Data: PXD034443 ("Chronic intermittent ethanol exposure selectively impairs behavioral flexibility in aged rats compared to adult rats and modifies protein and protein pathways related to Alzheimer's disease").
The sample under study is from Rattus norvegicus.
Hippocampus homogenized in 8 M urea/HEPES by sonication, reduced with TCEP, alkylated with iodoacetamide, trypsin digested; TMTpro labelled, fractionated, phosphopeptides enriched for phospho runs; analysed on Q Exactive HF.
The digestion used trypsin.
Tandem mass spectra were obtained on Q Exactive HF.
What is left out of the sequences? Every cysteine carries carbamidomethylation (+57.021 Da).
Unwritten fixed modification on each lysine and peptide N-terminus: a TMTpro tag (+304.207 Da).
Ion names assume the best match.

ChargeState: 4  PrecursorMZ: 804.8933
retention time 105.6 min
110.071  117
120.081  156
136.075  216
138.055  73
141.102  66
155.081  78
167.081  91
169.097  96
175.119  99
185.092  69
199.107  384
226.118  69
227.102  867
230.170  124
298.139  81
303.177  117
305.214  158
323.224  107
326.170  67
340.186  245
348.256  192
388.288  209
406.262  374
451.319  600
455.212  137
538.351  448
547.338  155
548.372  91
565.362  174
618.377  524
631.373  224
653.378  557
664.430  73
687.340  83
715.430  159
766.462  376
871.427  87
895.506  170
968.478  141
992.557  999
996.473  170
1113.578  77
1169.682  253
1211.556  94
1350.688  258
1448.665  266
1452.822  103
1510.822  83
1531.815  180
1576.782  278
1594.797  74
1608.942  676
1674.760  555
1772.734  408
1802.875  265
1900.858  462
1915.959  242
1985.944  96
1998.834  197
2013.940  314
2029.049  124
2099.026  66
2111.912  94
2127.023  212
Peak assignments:
- y1, 451.319
- y2, 538.351
- y3, 653.378
- y4, 766.462
- y5, 895.506
- y6, 992.557
- b1, 406.262
- b3, 631.373
- b7, 1211.556
- b12, 1772.734
- b14, 1998.834
- b15, 2111.912
- b5-NH3, 871.427
- b7-H3PO4, 1113.578
- b10-H3PO4, 1448.665
- b12-H3PO4, 1674.760
- b14-H3PO4, 1900.858
- b15-H3PO4, 2013.940
- b16-H3PO4, 2127.023
- internal-PA-CO, 141.102
- internal-PA, 169.097
- internal-PE-CO, 199.107
- internal-PQ, 226.118
- internal-PE, 227.102
- internal-PEL, 340.186
- internal-PELD, 455.212
- cleaved tag, 305.214
Potential peptides: {"TPQPCS[+79.9663]RPAS[+79.9663]PEPELLPELDSK": "confident"}
PTMs: phosphorylation on S6 and phosphorylation on S10 | Elemental formula: C121[13C]14H222N30[15N]4O49P2S | Calculated mass: 3215.5472 Da | Error: -1.0 ppm | Explained intensity: 58% | Bond coverage: 12 of 21 | Source protein: Kinesin-like protein KIF1A (Kif1a, F1M4A4) | Location: 1540-1561 | Taxon: Rattus norvegicus